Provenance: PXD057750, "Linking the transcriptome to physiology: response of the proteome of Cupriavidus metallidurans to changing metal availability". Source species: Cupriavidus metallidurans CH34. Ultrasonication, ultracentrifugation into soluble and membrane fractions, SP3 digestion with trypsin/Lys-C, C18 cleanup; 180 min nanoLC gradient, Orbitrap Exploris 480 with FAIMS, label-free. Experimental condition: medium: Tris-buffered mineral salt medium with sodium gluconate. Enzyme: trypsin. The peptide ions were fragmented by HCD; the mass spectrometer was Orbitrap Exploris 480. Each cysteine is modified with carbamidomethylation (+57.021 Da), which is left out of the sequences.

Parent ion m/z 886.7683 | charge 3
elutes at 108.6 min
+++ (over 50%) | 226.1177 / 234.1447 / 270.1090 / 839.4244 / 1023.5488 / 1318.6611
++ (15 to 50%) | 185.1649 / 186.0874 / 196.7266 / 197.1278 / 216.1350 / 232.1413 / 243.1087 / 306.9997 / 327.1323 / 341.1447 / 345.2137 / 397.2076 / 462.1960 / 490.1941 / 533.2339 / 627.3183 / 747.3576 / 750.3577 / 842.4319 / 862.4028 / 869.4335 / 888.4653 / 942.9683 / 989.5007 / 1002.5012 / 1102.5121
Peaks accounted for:
234.1447  y2 +SK
397.2076  y3 +Y
839.4244  y7
1023.5488  y9 +AI
1318.6611  y12 +GTH
226.1177  b3 +APG
341.1447  b4 +D
216.1350  y2-H2O
270.1090  PGD internal
327.1323  PGDG internal
490.1941  PGDGY internal
Interpretation: APGDGYTLFM[Oxidation]GTIGTHAINQSLYSK
P(correct): 90%
PTMs: oxidation on M10
Molecular formula: C118H180N30O38S
Theoretical neutral mass: 2657.2796 Da
Intensity explained: 47%
Backbone bonds with an ion: 7 of 24
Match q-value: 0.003
Species: Cupriavidus metallidurans
Neutral mass: 2657.283 Da